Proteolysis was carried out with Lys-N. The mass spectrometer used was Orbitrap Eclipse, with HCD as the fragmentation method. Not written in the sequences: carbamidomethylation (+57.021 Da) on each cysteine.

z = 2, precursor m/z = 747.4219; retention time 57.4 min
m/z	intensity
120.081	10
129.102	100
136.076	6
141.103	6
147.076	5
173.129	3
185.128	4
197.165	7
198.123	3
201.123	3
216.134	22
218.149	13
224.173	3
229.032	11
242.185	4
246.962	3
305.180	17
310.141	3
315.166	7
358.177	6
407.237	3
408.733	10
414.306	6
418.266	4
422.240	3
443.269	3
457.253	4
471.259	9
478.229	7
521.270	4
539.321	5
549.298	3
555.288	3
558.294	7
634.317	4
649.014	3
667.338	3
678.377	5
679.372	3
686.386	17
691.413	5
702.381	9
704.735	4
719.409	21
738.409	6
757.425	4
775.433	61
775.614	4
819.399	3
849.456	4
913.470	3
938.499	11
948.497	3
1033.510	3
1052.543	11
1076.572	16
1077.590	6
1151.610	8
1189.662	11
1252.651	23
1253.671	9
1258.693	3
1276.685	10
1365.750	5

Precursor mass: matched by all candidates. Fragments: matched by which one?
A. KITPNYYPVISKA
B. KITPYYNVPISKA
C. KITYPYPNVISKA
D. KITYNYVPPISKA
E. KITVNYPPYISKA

Best fit: E

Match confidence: very high, 99%
Identified fragments:
mz,ion
218.149,y2
305.180,y3
418.266,y4
678.377,y6
775.433,y7
938.499,y8
1052.543,y9
1151.610,y10
1252.651,y11
1365.750,y12
242.185,b2
719.409,b6
408.733,b7^2
457.253,b8^2
1076.572,b9
1189.662,b10
1276.685,b11
201.123,y2-17
757.425,y7-18
224.173,b2-18
539.321,b5-17
702.381,b6-17
1258.693,b11-18
691.413,a6
738.409,precursor-18^2
198.123,int. SK-18
216.134,int. SK
315.166,int. TVN
358.177,int. YPP
471.259,int. PPYI
478.229,int. TVNY
558.294,int. PPYIS
686.386,int. PPYISK
136.076,Imm-Y